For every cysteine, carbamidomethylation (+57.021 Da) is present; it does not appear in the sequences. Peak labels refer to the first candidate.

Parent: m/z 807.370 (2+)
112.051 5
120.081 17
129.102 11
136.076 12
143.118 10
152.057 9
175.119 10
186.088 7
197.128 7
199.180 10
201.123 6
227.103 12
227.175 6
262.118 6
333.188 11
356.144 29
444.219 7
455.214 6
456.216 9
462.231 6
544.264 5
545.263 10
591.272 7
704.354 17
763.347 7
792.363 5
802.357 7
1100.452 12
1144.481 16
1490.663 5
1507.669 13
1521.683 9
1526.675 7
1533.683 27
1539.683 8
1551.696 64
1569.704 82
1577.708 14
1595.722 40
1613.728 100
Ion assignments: y1 +R at 175.119, y3 +TG at 333.188, y4 +E at 462.231, y5 +E at 591.272, y6 +L at 704.354, y10 at 1144.481, b2 +IL at 227.175, y4-H2O at 444.219, a2 at 199.180, p at 1613.728
Peptide candidates:
- ILGADTSVDLEETGR, carrying a calcium ion in place of two protons (+37.947 Da) at an undetermined site	0.40

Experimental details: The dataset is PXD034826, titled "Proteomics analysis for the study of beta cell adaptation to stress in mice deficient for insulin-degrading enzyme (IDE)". The sample under study is from Mus musculus. Proteolysis: trypsin. What were the spectra measured on? timsTOF. Where isotope peaks gave a fragment's charge, it was converted to its singly charged m/z.